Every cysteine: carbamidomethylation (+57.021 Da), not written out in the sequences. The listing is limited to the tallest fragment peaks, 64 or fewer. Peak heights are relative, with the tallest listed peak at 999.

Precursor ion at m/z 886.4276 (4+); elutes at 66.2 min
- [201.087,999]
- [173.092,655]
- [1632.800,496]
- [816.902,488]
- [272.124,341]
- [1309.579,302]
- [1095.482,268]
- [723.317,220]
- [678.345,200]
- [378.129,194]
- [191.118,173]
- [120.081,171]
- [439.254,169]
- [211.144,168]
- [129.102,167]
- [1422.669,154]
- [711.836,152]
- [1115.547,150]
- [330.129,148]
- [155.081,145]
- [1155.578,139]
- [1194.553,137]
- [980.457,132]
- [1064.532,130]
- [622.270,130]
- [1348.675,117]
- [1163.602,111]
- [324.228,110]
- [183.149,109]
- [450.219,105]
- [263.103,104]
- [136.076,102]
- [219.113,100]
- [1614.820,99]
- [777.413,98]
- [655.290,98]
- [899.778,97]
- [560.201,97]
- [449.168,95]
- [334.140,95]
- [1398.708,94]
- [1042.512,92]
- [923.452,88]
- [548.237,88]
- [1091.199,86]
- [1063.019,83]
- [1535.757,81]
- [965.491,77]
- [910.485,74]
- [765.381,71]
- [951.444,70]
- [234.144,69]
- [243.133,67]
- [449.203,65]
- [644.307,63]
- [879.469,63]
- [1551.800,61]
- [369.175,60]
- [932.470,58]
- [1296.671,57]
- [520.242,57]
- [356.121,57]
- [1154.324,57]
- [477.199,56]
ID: AEAFDDVVGETVGKTDYIPLLDVDEKTGN(deam)SESK (prob. 99%)
Mods: deamidation on N29 | Monoisotopic mass: 3541.6835 Da | Matched intensity: 76% | From protein: Microtubule-associated protein 4 (MAP4, P27816) | Position in protein: 31-63 | Protein's organism: Homo sapiens | Order not fixed by the main ion series: A1-E2, F4-D6, G9-V12, G13-K14, T15-I18, E25-K26, G28-N29, S30-E31, S32-K33
Peaks accounted for:
120.081 F immonium
129.102 y1-H2O
136.076 Y immonium
173.092 a2
183.149 int(IP-CO)
191.118 int(AF-CO)
201.087 b2
211.144 int(IP)
219.113 int(AF)
234.144 y2
263.103 int(FD)
272.124 b3
324.228 int(IPL)
330.129 int(DDV)
334.140 int(AFD)
378.129 int(FDD)
439.254 int(PLLD)
449.168 int(AFDD)
450.219 y4
477.199 int(FDDV)
622.270 y6
655.290 y12++
711.836 y13++
723.317 y7
816.902 y15++
932.470 y26+++
965.491 y27+++
980.457 y9
1063.019 y19++
1091.199 y30+++
1095.482 y10
1155.578 y21++
1194.553 y11
1309.579 y12
1348.675 y25++
1422.669 y13
1535.757 y14
1632.800 y15

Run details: Species: Homo sapiens. Experimental condition: clinical group: histologically normal; time: fetal; material: ovary; extract: basic reversed-phase peptide fractionation; method: basic reversed-phase fractionation, LTQ Orbitrap Elite; fraction: 08. The experiment used HCD for fragmentation.